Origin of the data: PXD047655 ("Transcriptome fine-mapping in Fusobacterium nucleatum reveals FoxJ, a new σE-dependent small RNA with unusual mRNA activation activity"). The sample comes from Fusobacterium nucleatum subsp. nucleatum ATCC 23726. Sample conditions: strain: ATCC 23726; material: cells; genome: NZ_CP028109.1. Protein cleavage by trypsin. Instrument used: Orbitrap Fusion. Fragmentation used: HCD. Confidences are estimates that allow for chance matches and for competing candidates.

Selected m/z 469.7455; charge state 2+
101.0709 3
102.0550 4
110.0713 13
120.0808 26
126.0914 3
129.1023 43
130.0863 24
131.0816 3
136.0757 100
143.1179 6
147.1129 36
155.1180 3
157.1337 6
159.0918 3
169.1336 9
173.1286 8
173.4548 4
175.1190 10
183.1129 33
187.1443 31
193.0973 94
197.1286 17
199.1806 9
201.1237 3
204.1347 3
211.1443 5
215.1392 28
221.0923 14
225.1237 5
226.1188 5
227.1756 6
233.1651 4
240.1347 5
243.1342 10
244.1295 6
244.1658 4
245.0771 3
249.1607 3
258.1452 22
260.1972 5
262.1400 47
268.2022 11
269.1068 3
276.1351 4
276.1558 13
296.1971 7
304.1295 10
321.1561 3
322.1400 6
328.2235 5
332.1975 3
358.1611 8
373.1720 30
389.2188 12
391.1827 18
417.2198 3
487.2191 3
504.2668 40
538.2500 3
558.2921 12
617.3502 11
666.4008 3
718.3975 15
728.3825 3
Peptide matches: {"GYTILEDK": "confident"}
Molecular formula: C42H67N9O15
Calculated mass: 937.4757 Da
From protein: Putative metallophosphoesterase (HMPREF0397_1878, D5RF93)
Species: Fusobacterium nucleatum
Residues the ladder does not order: G1-Y2
Explained peaks:
136.0757	Imm-Y
193.0973	a2
262.1400	y2
129.1023	y1-H2O
504.2668	y4
147.1129	y1
187.1443	int TI-CO
373.1720	y3-H2O
215.1392	int TI
130.0863	y1-NH3
391.1827	y3
197.1286	int TI-H2O
718.3975	y6
221.0923	b2
617.3502	y5
304.1295	b3-H2O
243.1342	int LE
199.1806	int IL-CO
358.1611	int LED
227.1756	int IL
244.1295	y2-H2O
322.1400	b3
225.1237	int LE-H2O
328.2235	int TIL
102.0550	Imm-E
245.0771	int ED